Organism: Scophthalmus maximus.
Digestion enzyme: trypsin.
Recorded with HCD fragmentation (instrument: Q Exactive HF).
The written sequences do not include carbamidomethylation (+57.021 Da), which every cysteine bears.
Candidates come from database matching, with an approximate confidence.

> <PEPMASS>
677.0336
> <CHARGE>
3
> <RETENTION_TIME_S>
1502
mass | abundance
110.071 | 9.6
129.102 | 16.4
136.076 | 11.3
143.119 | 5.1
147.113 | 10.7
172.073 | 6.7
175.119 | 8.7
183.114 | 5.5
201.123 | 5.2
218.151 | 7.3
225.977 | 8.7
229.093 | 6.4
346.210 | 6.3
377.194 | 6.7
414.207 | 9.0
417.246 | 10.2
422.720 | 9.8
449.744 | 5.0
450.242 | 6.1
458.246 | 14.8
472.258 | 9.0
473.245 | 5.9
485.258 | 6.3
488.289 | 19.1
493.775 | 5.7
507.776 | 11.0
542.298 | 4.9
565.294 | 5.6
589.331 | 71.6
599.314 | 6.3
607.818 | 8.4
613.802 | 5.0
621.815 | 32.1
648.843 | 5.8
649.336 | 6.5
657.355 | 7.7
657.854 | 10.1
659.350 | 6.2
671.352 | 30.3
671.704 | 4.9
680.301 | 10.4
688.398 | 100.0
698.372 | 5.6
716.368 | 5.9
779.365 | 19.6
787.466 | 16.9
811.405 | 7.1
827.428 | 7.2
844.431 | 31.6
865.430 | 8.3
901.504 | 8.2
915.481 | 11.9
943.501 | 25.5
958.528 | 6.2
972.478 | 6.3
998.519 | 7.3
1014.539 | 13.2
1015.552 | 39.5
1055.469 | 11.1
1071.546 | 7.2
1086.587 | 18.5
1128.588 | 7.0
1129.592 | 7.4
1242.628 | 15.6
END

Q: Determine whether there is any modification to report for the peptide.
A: Yes. Reportable: cyclisation to pyroglutamate on the N-terminus.

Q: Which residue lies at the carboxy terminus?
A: K (lysine).

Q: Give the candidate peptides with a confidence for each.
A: (pyro)-QKHPELQVAGGNVVTAAQAK
ID confidence: confident

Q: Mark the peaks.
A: 110.071 (immonium H) | 129.102 (y1-18) | 147.113 (y1) | 172.073 (int GN) | 201.123 (y2-17) | 218.151 (y2) | 229.093 (int GGN) | 346.210 (y3) | 377.194 (b3) | 414.207 (b7-17^2) | 417.246 (y4) | 422.720 (b7^2) | 472.258 (b8^2) | 488.289 (y5) | 507.776 (b9^2) | 589.331 (y6) | 621.815 (b12^2) | 648.843 (y14-17^2) | 657.355 (y14^2) | 657.854 (y14^2 isotope) | 671.352 (b13^2) | 688.398 (y7) | 698.372 (b6-18) | 716.368 (b6) | 787.466 (y8) | 844.431 (b7) | 901.504 (y9) | 943.501 (b8) | 958.528 (y10) | 998.519 (y11-17) | 1014.539 (b9) | 1015.552 (y11) | 1071.546 (b10) | 1086.587 (y12) | 1128.588 (b11) | 1129.592 (b11 isotope) | 1242.628 (b12)

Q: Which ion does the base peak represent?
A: The signal at m/z 688.398 corresponds to y7, namely the last 7 residues (VTAAQAK), charge 1+.